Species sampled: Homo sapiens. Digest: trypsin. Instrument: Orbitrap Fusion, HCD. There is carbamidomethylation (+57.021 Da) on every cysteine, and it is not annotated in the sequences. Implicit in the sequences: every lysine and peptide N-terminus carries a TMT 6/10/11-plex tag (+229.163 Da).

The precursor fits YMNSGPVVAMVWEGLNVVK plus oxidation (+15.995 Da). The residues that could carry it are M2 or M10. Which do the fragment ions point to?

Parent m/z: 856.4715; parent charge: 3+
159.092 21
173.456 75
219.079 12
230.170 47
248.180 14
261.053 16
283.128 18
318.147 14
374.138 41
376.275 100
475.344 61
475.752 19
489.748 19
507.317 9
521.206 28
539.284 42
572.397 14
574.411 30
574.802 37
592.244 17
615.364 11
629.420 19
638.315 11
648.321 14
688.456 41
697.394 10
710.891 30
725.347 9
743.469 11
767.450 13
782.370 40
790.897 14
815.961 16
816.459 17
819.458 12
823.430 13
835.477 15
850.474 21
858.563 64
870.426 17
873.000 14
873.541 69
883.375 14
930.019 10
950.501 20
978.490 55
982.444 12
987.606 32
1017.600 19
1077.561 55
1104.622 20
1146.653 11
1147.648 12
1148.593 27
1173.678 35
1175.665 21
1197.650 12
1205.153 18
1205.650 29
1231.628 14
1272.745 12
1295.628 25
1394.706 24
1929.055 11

The peptide is YMNSGPVVAM(+15.99)VWEGLNVVK, with the modification on M10. The evidence from b5 at 782.370, b7 at 978.490 and b8 at 1077.561 fits M10 and not M2.

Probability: 0.90
Fragment annotation:
159.092 Imm-W
219.079 AM(+15.99) internal
230.170 cleaved tag
318.147 VAM(+15.99) internal
376.275 y1
475.344 y2
574.411 y3
638.315 b3
688.456 y4
725.347 b4
782.370 b5
858.563 y6
950.501 a7
978.490 b7
987.606 y7
1077.561 b8
1148.593 b9
1173.678 y8
1231.628 b10-64
1272.745 y9
1295.628 b10
1394.706 b11